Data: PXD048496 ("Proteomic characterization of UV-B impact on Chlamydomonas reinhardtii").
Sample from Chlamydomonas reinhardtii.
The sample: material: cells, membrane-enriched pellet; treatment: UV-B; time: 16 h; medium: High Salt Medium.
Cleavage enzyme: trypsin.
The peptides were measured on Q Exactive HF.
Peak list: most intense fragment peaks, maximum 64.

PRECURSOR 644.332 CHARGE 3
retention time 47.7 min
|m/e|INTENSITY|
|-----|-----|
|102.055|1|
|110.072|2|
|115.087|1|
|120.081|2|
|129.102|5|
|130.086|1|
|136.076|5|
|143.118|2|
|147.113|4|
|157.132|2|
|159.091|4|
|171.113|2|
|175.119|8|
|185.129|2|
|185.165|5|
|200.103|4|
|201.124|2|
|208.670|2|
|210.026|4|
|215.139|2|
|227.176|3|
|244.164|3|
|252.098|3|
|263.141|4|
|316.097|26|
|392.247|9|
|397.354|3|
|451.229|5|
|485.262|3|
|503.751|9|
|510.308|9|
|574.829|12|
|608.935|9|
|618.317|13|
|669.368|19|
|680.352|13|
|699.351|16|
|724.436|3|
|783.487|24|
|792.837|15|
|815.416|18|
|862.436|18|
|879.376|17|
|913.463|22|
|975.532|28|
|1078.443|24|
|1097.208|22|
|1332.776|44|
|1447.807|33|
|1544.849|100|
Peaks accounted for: 175.119 (y1 +R); 783.487 (y6); 392.247 (y6 2+); 510.308 (y8 2+ +HV); 574.829 (y9 2+ +E); 1332.776 (y11 +AL); 1447.807 (y12 +D); 1544.849 (y13 +P); 316.097 (b3 +[Gln->pyro-Glu]-QGM[Oxidation]); 252.098 (b3-CH4SO); 185.129 (int(AL)); 451.229 (int(ALEH)); 102.055 (immonium E); 110.072 (immonium H)
Peptide: [Gln->pyro-Glu]-QGM[Oxidation]APDALEHVPLELRR
Confidence: 99%
Close rivals: none
Calculated mass: 1929.9731 Da
Share of listed intensity explained: 47%
Cleavages seen: 8 of 16
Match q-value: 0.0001
Protein match: Bifunctional lysine-specific demethylase and histidyl-hydroxylase (CHLRE_07g356600v5, A0A2K3DLP9)
Measured neutral mass: 1929.974 Da